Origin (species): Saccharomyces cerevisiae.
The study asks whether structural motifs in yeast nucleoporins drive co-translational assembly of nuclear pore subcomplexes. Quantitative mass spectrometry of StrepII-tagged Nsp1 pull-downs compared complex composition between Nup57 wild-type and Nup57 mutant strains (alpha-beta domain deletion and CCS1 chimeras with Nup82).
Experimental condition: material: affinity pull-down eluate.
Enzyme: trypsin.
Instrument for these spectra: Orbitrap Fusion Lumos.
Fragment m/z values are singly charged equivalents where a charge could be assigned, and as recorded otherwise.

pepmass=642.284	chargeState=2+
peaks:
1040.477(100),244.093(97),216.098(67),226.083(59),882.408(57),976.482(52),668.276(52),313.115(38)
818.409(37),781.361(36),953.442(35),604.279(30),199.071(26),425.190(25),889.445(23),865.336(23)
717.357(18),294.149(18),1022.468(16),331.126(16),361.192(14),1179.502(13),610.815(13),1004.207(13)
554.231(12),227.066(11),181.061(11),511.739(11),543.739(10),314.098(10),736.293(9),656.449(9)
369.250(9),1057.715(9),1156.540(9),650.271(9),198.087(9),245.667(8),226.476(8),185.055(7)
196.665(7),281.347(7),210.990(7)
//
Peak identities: 294.149: y2 +M[Oxidation]K, 425.190: y3 +M, 554.231: y4 +E, 668.276: y5 +N, 781.361: y6 +I, 882.408: y7 +T, 953.442: y8 +A, 1040.477: y9 +S, 244.093: b2 +NE, 331.126: b3 +S, 361.192: y3-CH4SO, 604.279: y5-CH4SO, 650.271: y5-H2O, 717.357: y6-CH4SO, 818.409: y7-CH4SO, 889.445: y8-CH4SO, 976.482: y9-CH4SO, 1022.468: y9-H2O, 511.739: y9-H2O²⁺, 226.083: b2-H2O, 227.066: b2-NH3, 313.115: b3-H2O, 314.098: b3-NH3, 216.098: a2
Proposed sequence: NESATINEMM[Oxidation]K, 90% / NESATINEM[Oxidation]MK, 10%
The fragments leave the site open.
Modifications: oxidation on M10 | Chemical formula: C50H86N14O21S2 | Cleavages seen: 8 of 10 | Protein match: Fatty acid synthase subunit alpha (FAS2, P19097) | Measured neutral mass: 1282.553 Da